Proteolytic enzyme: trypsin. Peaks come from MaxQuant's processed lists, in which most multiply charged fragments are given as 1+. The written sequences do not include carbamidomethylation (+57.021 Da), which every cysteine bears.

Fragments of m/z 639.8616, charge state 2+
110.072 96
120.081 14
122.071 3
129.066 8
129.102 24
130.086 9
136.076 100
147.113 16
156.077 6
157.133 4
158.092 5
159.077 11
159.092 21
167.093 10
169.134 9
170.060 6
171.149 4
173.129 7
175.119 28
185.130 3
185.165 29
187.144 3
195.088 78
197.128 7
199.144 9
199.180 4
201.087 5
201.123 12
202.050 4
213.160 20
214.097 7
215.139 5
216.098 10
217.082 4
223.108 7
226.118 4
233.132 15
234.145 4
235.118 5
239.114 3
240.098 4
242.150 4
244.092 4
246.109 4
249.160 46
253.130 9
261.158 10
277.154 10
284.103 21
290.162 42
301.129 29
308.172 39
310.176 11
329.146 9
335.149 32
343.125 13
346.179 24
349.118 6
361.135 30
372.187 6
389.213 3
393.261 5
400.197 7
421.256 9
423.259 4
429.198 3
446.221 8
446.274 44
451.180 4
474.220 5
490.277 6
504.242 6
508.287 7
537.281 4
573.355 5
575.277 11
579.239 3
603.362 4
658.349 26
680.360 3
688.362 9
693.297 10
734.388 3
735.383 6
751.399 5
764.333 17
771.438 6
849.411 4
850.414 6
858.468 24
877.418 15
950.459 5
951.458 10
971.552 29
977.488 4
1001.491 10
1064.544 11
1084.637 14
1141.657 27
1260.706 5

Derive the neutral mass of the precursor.
1277.709 Da, i.e. (m/z − 1.00728) × 2.

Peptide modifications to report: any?
No, none to report.

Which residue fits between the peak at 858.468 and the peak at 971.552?
The distance between the peaks is 113.084, which fits the residue mass of leucine or isoleucine (L/I), 113.084.

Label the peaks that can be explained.
y1 +R	175.119
y4 +GTL	446.274
y6 +PD	658.349
y7 +I	771.438
y8 +S	858.468
y9 +I	971.552
y10 +I	1084.637
y11 +G	1141.657
b2 +HG	195.088
b3 +I	308.172
b4 +I	421.256
b5 +S	508.287
y1-NH3	158.092
b3-H2O	290.162
b5-H2O	490.277
b6-H2O	603.362
a2	167.093
a4	393.261
imm(H)	110.072

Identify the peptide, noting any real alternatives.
{"HGIISIPDGTLR": "99%"}